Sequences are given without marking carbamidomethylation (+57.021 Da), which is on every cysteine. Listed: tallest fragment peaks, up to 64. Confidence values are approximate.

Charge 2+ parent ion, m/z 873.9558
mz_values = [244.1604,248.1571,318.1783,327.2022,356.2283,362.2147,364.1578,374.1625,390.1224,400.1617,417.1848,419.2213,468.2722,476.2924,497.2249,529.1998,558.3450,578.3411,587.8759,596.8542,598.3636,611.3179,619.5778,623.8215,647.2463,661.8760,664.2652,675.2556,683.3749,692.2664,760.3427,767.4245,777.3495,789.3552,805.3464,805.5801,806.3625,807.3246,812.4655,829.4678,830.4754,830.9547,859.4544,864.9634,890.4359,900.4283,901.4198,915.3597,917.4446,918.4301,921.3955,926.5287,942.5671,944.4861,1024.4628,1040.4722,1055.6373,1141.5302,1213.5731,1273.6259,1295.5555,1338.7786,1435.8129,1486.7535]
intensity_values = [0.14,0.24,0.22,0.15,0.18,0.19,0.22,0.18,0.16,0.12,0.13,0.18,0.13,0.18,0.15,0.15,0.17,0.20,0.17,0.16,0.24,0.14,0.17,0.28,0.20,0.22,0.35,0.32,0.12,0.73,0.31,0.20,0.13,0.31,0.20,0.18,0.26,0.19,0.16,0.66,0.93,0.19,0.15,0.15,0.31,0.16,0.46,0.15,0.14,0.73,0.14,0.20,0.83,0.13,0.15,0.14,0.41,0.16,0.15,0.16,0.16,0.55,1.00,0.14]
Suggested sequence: EYDFHLLPSGIINTK 90%
Modified residues: none
Chemical formula: C81H123N19O24
Theoretical neutral mass: 1745.8988 Da
Precursor mass error: -1.0 ppm
Backbone bonds with an ion: 5 of 14
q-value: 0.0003
Protein match: Adenylosuccinate synthetase isozyme 1 (Adss1, P28650)
Organism: Mus musculus
Measured neutral mass: 1745.897 Da
Order not fixed by the main ion series: E1-F4, P8-N13, T14-K15
Explained peaks: 248.16 y2 +TK, 829.47 y8, 942.57 y9 +L, 1055.64 y10 +L, 596.85 y11++ +H, 692.27 b5, 805.35 b6 +L, 918.43 b7 +L, 812.47 y8-NH3, 661.88 y12-NH3++, 390.12 b3-H2O, 900.43 b7-H2O, 1141.53 b10-H2O, 664.27 a5, 777.35 a6, 890.44 a7, 864.96 precursor-H2O++, 400.16 internal DFH

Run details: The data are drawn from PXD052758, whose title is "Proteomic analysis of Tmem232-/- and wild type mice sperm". Material from Mus musculus was analysed. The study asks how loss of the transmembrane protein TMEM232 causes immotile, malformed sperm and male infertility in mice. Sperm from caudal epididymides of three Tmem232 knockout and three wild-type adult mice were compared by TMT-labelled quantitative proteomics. The sample: material: sperm from caudal epididymis; time: 8 weeks old; multiplexed genotypes: Tmem232 knockout and wild type. Digested with trypsin. Data acquired on timsTOF Pro. Fragment m/z values are singly charged equivalents where a charge could be assigned, and as recorded otherwise.